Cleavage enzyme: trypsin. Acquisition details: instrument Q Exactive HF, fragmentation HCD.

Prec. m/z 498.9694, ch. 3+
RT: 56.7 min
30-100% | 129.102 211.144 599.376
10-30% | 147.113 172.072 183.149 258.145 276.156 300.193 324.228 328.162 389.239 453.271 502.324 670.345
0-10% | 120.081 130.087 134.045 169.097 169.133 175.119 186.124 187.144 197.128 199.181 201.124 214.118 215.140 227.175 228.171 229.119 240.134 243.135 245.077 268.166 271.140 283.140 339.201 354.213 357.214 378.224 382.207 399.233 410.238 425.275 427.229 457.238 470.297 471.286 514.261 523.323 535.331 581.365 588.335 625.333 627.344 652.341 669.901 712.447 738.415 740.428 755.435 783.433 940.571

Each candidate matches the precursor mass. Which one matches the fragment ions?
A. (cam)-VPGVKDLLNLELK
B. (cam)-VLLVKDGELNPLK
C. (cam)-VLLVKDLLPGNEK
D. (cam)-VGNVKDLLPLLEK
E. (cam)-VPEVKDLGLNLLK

D, namely (cam)-VGNVKDLLPLLEK.

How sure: 90%
Peak assignments:
m/z 129.102: a(1)
m/z 130.087: y(1)-NH3
m/z 147.113: y(1)
m/z 172.072: internal-GN
m/z 183.149: internal-LP-CO
m/z 186.124: a(2)
m/z 199.181: internal-LL-CO
m/z 201.124: internal-DL-CO
m/z 211.144: internal-LP
m/z 214.118: b(2)
m/z 215.140: internal-LE-CO
m/z 227.175: internal-LL
m/z 228.171: internal-VK
m/z 229.119: internal-DL
m/z 243.135: internal-LE
m/z 258.145: y(2)-H2O
m/z 271.140: internal-GNV
m/z 276.156: y(2)
m/z 300.193: y(5)^2+
m/z 324.228: internal-LLP
m/z 328.162: b(3)
m/z 357.214: internal-KDL
m/z 389.239: y(3)
m/z 399.233: a(4)
m/z 427.229: b(4)
m/z 453.271: internal-PLLE
m/z 457.238: internal-NVKD
m/z 470.297: internal-KDLL
m/z 502.324: y(4)
m/z 581.365: y(5)-H2O
m/z 599.376: y(5)
m/z 652.341: b(6)-H2O
m/z 669.901: y(12)^2+
m/z 670.345: b(6)
m/z 783.433: b(7)
m/z 940.571: y(8)